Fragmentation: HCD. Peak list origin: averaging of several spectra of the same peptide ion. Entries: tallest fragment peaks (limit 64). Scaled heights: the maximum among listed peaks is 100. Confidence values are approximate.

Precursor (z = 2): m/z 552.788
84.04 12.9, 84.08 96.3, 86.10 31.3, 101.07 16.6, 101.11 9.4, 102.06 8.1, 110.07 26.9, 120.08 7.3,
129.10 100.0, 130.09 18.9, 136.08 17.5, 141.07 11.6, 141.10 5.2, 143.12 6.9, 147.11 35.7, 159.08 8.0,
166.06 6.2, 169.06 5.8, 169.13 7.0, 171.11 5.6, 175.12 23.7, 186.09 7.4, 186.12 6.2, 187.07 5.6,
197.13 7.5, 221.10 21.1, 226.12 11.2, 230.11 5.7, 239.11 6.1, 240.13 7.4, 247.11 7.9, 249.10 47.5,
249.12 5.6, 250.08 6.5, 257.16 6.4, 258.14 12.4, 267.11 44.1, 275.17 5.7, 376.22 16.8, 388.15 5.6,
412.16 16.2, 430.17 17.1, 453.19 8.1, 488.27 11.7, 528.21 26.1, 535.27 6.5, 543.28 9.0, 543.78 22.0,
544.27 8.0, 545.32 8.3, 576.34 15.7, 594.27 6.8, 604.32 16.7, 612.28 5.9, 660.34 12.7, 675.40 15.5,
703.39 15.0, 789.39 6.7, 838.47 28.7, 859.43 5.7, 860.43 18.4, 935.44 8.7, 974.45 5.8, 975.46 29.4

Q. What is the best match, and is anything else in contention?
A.
  EHYVTVTQK, confident

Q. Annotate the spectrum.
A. 129.10 -> y1-H2O+ | 84.08 -> imm K-NH3 | 249.10 -> b2-H2O+ | 267.11 -> b2+ | 147.11 -> y1+ | 838.47 -> y7+ | 110.07 -> imm H | 543.78 -> parent-H2O++ | 130.09 -> y1-NH3+ | 136.08 -> imm Y | 430.17 -> b3+ | 376.22 -> y3+ | 101.07 -> imm Q | 412.16 -> b3-H2O+ | 576.34 -> y5+ | 675.40 -> y6+ | 84.04 -> imm E-H2O | 258.14 -> y2-NH3+ | 488.27 -> y8++ | 101.11 -> imm K | 102.06 -> a1+ | 544.27 -> parent-NH3++ | 257.16 -> y2-H2O+ | 239.11 -> a2+ | 612.28 -> b5-H2O+ | 275.17 -> y2+

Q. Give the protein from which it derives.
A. 2-dehydro-3-deoxyphosphooctonate aldolase (kdsA, P0A715), residues 39 to 47.

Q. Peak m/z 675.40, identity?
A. m/z 675.40 corresponds to y6+, i.e. the last 6 residues (VTVTQK), charge 1+.